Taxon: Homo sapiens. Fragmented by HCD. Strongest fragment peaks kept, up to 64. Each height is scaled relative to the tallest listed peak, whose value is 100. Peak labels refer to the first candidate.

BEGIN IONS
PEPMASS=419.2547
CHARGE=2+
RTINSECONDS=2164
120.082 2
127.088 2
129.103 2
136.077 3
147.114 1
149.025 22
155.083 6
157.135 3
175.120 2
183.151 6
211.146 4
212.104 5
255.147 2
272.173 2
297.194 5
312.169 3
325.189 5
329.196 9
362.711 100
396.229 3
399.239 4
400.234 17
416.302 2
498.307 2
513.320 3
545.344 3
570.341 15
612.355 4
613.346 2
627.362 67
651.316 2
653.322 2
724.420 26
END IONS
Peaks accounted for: 127.088 = internal PG-CO | 155.083 = internal PG | 175.120 = y1 | 183.151 = a2 | 211.146 = b2 | 212.104 = internal PGG | 255.147 = y2-NH3 | 272.173 = y2 | 297.194 = a4 | 312.169 = y3-NH3 | 325.189 = b4 | 329.196 = y3 | 362.711 = y8++ | 396.229 = internal PGGLA | 400.234 = y4 | 513.320 = y5 | 570.341 = y6 | 627.362 = y7 | 724.420 = y8
Suggested sequence: LPGGLAGPR [99%]
Modified residues: none | Monoisotopic mass: 836.4868 Da | Error: +9.6 ppm | Matched intensity: 84% | Bonds covered: 8 of 8 | Order not fixed by the main ion series: none